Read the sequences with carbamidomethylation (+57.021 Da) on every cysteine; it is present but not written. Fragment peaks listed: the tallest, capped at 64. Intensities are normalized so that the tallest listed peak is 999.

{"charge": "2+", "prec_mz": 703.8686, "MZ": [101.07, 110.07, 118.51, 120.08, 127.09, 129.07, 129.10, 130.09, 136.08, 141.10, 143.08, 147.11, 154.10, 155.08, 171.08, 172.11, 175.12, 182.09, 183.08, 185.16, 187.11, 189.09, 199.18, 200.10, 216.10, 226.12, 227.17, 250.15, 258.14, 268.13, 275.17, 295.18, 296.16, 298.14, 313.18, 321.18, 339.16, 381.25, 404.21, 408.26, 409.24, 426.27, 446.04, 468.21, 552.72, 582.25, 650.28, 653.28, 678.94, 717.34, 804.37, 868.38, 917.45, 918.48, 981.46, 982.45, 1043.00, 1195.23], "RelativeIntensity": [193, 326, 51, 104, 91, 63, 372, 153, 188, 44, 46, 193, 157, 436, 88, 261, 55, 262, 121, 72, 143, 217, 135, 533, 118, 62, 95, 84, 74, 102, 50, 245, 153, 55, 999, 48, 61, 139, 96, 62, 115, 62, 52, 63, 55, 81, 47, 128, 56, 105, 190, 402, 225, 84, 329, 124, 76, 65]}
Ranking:
* QALILSQANM[+15.9949]SSK: very strong, 99%
PTMs: oxidation on M10; Elemental formula: C58H103N17O21S; Error: -0.6 ppm; Explained intensity: 61%; Bonds covered: 9 of 12; Neutral mass: 1405.723 Da; Order not shown by the fragments: Q1-A2, S6-Q7
Peak labels: 147.11 -> y1, 321.18 -> y3, 468.21 -> y4, 582.25 -> y5, 653.28 -> y6, 868.38 -> y8, 981.46 -> y9, 200.10 -> b2, 313.18 -> b3, 426.27 -> b4, 129.10 -> y1-H2O, 130.09 -> y1-NH3, 404.21 -> y4-CH4SO, 717.34 -> y7-CH4SO, 804.37 -> y8-CH4SO, 182.09 -> b2-H2O, 183.08 -> b2-NH3, 295.18 -> b3-H2O, 296.16 -> b3-NH3, 408.26 -> b4-H2O, 409.24 -> b4-NH3, 101.07 -> a1, 172.11 -> a2, 199.18 -> internal LI-CO, 216.10 -> internal SQ, 227.17 -> internal LI

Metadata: Digest: trypsin. Acquisition was done on Q Exactive. Note that fragments of known charge are reported as if singly charged.